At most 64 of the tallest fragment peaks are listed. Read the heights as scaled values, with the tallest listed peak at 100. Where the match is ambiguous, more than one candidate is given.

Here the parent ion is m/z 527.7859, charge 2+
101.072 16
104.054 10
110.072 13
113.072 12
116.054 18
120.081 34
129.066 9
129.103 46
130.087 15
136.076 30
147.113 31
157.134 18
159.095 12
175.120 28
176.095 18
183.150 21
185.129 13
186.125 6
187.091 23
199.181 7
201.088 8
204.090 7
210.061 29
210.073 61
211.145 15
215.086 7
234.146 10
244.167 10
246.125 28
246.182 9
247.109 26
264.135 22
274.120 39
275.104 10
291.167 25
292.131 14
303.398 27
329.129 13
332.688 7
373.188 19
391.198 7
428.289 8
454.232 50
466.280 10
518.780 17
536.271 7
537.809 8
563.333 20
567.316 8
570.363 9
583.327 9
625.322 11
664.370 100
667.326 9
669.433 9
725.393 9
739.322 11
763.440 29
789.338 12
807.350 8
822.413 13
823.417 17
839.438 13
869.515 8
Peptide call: QYVPIYGSK (almost certain)
Mods: none | Chemical formula: C50H75N11O14 | Calculated monoisotopic mass: 1053.5495 Da | Matched intensity: 43% | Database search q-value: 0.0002 | Organism: Drosophila melanogaster | Order not fixed by the main ion series: Q1-Y2
Annotated peaks: 664.370 y6; 454.232 y4; 129.103 y1-18; 274.120 b2-18; 147.113 y1; 136.076 Y immonium; 763.440 y7; 291.167 y3; 264.135 a2; 373.188 b3-18; 518.780 precursor-18^2; 101.072 a1; 130.087 y1-17; 292.131 b2; 275.104 b2-17; 234.146 y2; 583.327 b5-18; 567.316 y5; 332.688 y6^2; 391.198 b3

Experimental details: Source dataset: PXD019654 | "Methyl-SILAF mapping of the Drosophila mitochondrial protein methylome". This one is from Drosophila melanogaster. Digestion: trypsin. Fragmentation was carried out by HCD.